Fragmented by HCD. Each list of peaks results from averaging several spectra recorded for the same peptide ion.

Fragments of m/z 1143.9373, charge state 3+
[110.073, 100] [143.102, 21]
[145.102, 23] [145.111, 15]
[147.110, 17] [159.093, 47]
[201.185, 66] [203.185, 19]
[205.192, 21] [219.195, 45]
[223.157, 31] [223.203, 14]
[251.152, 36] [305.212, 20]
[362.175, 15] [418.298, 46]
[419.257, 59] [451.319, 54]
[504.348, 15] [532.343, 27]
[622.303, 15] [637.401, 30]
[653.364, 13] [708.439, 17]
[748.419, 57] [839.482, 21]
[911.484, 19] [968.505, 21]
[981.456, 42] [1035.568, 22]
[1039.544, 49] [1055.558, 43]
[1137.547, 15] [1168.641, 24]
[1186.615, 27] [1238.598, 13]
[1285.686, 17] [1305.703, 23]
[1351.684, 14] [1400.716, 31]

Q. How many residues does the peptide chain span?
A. Number of residues: 26.

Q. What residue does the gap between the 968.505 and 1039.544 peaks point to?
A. Delta = 71.039; match: alanine (A) (residue mass 71.037).

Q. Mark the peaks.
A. 451.319 y1, 637.401 y2, 708.439 y3, 839.482 y4, 1055.558 y6, 1168.641 y7, 1305.703 y8, 419.257 b1, 532.343 b2, 748.419 b4, 911.484 b5, 968.505 b6, 1039.544 b7, 1186.615 b8, 1285.686 b9, 1400.716 b10, 504.348 a2, 223.157 internal LH-28, 251.152 internal LH, 362.175 internal FVD, 110.073 imm. H, 159.093 imm. W, 305.212 intact tag

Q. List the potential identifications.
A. [+304.2054]-NLTDYGAFVDLGGVDGLLHITDMAWK[+304.2054]
Confidence: 99%

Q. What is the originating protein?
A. Small ribosomal subunit protein bS1 (rpsA, P0AG67), residues 201 to 226.

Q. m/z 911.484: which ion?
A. The peak at m/z 911.484 is b5: the first 5 residues (NLTDY), charge 1+.